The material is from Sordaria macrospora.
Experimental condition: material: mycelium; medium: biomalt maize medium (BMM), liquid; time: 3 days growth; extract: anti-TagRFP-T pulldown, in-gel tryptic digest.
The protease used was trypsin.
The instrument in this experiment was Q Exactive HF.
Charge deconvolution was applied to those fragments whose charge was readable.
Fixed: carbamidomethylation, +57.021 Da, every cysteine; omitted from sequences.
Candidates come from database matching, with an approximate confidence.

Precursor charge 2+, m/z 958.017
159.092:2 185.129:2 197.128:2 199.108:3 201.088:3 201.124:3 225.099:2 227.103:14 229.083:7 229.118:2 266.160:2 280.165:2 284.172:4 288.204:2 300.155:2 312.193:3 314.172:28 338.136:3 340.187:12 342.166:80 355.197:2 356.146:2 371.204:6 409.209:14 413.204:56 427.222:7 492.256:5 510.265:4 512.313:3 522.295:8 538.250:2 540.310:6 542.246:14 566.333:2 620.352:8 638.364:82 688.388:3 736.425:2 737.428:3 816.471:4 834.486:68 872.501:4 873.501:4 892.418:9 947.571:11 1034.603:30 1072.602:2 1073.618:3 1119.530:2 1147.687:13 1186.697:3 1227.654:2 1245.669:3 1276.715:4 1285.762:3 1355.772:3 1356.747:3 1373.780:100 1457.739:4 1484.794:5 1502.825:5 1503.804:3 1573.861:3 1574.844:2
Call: [Acetyl]-ADLAEPEISLPVPGLSHK (prob. 99%)
Mods: acetylation on the N-terminus | Formula: C86H139N21O28 | Calculated mass: 1914.0098 Da | Bonds covered: 12 of 17 | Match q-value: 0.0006 | Protein's organism: Sordaria macrospora | Residues the ladder does not order: A1-D2, P6-E7, P13-L15, H17-K18
Annotation:
  284.17 y2+ +HK
  371.20 y3+ +S
  638.36 y6+ +PGL
  737.43 y7+ +V
  834.49 y8+ +P
  947.57 y9+ +L
  1034.60 y10+ +S
  1147.69 y11+ +I
  1373.78 y13+ +PE
  1502.83 y14+ +E
  1573.86 y15+ +A
  229.08 b2+ +[Acetyl]-AD
  342.17 b3+ +L
  413.20 b4+ +A
  542.25 b5+ +E
  266.16 y2-H2O+
  620.35 y6-H2O+
  816.47 y8-H2O+
  1355.77 y13-H2O+
  1356.75 y13-NH3+
  201.09 a2+
  314.17 a3+
  185.13 internal LA
  197.13 internal PV
  199.11 internal EP-CO
  201.12 internal IS
  225.10 internal SH
  227.10 internal EP
  229.12 internal DL
  300.16 internal DLA
  338.14 internal EPE-H2O
  340.19 internal PEI
  355.20 internal PGLS
  356.15 internal EPE
  427.22 internal PEIS
  492.26 internal PGLSH